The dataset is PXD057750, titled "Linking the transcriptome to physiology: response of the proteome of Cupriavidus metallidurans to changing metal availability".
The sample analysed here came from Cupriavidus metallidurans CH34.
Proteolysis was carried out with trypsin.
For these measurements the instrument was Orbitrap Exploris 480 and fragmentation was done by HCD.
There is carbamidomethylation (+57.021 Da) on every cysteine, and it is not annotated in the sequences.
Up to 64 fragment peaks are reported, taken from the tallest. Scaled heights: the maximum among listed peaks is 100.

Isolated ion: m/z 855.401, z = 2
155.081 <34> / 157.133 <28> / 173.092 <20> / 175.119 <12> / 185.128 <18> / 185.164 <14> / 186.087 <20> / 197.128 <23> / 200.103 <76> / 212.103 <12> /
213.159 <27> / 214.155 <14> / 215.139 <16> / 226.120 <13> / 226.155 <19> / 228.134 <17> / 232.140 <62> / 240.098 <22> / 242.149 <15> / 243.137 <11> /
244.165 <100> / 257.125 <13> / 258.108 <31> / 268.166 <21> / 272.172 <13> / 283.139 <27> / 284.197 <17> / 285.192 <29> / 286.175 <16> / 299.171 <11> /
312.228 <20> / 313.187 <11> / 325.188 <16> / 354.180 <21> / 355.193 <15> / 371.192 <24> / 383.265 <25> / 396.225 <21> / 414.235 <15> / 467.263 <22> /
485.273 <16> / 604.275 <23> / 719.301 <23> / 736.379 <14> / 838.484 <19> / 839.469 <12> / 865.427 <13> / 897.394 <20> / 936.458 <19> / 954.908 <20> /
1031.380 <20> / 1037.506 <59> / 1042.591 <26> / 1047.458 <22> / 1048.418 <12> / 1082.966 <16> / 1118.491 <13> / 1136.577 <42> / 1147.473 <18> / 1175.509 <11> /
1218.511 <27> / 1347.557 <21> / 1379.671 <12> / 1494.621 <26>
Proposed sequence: GSGEGWVTAEYGMLPR [90%]
Modifications: none
Matched intensity: 13%
Source protein: Ribonuclease PH (rph, Q1LQ38)
Protein positions: 53-68
Taxon: Cupriavidus metallidurans
Precursor neutral mass: 1708.787 Da
Fragment matches:
175.119: y1+
272.172: y2+
736.379: y6+
865.427: y7+
936.458: y8+
1037.506: y9+
1136.577: y10+
1379.671: y12+